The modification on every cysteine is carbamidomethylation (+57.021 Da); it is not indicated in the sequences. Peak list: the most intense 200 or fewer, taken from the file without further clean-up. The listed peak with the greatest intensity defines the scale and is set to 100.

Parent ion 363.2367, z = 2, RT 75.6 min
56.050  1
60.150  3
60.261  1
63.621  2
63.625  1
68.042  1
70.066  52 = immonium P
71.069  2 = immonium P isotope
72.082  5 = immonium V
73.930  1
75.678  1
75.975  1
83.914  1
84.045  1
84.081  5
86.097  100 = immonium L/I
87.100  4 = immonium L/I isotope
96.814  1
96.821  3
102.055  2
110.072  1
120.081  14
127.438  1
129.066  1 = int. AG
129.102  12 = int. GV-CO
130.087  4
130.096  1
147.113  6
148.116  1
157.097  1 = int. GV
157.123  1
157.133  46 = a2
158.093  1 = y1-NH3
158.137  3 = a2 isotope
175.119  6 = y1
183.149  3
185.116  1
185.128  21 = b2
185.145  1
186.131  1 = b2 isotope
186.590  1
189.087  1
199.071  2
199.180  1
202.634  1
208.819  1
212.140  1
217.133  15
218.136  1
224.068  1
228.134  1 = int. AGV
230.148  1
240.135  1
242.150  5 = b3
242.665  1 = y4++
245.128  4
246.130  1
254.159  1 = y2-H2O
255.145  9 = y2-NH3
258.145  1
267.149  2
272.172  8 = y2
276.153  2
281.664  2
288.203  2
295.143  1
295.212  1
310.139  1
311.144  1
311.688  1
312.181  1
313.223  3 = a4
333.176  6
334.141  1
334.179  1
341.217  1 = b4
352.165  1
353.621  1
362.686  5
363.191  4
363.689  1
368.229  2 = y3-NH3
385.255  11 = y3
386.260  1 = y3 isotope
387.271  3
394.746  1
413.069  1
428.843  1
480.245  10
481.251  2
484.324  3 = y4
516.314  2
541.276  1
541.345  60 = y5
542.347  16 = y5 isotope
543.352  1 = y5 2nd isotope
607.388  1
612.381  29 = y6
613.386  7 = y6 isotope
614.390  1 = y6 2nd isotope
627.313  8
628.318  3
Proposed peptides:
- LAGVLPR	99%
Formula: C33H60N10O8
Monoisotopic mass: 724.4596 Da
Precursor mass error: -1.0 ppm
Precursor neutral mass: 724.459 Da
Order not fixed by the main ion series: none

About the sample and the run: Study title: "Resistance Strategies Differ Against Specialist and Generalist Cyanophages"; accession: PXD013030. Sample details: organism: Synechococcus; treatment: uninfected. Digested with trypsin. Instrument: Q Exactive (fragmentation by HCD).